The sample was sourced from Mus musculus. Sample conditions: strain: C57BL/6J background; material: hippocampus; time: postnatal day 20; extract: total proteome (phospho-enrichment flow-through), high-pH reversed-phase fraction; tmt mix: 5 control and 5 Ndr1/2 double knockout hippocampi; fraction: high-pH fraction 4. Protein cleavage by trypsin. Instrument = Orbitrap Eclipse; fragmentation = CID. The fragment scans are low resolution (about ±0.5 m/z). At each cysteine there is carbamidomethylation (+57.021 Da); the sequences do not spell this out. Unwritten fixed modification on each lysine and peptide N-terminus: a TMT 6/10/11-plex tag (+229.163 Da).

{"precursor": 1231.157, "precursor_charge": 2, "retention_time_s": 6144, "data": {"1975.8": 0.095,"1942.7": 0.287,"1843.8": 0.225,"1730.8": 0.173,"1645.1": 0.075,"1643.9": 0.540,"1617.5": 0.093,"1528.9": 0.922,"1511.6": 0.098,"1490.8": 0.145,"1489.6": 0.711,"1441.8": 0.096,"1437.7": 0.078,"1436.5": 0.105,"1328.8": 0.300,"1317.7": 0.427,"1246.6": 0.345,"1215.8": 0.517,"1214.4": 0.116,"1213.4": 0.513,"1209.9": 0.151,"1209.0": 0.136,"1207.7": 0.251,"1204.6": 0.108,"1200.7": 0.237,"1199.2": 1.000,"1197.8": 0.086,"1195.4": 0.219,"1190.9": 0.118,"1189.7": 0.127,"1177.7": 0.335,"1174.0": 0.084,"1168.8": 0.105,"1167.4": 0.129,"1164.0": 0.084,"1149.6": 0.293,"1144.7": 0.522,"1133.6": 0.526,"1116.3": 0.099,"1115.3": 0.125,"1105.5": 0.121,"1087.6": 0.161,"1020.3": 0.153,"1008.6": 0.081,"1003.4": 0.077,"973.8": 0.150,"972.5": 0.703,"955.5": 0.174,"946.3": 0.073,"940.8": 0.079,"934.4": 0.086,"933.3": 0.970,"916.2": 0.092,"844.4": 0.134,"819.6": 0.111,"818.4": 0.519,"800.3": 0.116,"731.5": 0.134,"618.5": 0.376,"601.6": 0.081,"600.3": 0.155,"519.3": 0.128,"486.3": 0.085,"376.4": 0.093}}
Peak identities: 376.4 [y1], 486.3 [b2 or y2-H2O], 600.3 [b3], 618.5 [y3], 731.5 [y4], 800.3 [b4-H2O], 818.4 [b4], 844.4 [y5], 933.3 [b5], 934.4 [b5 13C], 955.5 [y6-NH3], 972.5 [y6], 1003.4 [b6-NH3], 1020.3 [b6], 1087.6 [y7], 1105.5 [a7], 1133.6 [b7], 1144.7 [y8], 1215.8 [y9], 1246.6 [b8], 1317.7 [b9], 1328.8 [y10], 1441.8 [y11], 1489.6 [b11], 1528.9 [y12], 1643.9 [y13], 1730.8 [b13], 1843.8 [b14], 1975.8 [y15]
Candidate: QQNW(diox)DSLIAGDQLINQK (confidence 90%)
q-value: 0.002